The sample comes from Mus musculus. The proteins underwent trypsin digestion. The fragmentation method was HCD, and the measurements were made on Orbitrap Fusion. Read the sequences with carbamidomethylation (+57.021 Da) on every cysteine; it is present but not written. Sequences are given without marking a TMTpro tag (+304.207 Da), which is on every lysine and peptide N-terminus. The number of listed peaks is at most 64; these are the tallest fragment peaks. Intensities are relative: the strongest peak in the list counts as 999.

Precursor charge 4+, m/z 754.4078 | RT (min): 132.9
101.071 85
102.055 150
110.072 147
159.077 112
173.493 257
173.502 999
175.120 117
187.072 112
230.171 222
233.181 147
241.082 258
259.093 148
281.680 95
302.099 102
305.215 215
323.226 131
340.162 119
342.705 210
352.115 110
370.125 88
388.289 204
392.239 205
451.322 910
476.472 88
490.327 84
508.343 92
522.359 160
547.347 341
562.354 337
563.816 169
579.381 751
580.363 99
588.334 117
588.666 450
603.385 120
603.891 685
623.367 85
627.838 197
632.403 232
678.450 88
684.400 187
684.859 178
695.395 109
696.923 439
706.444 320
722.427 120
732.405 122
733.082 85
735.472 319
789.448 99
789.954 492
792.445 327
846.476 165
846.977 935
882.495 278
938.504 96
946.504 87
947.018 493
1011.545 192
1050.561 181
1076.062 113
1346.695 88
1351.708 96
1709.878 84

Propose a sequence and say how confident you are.
KELGGLGEDANAEEEEGVQK (prob. 0.99)

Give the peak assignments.
101.071 is immonium Q, 102.055 is immonium E, 159.077 is int GE-CO, 187.072 is int GE, 241.082 is int EE-H2O, 259.093 is int EE, 281.680 is y2-NH3^2+, 302.099 is int GED, 305.215 is cleaved tag, 451.322 is y1, 490.327 is b3^2+, 547.347 is b5^2+, 562.354 is y2-NH3, 579.381 is y2, 603.891 is b6^2+, 632.403 is b7^2+, 678.450 is y3, 696.923 is b8^2+, 735.472 is y4, 789.954 is b10^2+, 846.977 is b11^2+, 882.495 is b12^2+, 938.504 is b13-NH3^2+, 947.018 is b13^2+, 1011.545 is b14^2+, 1076.062 is b15^2+

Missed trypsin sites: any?
missed=1; after K1.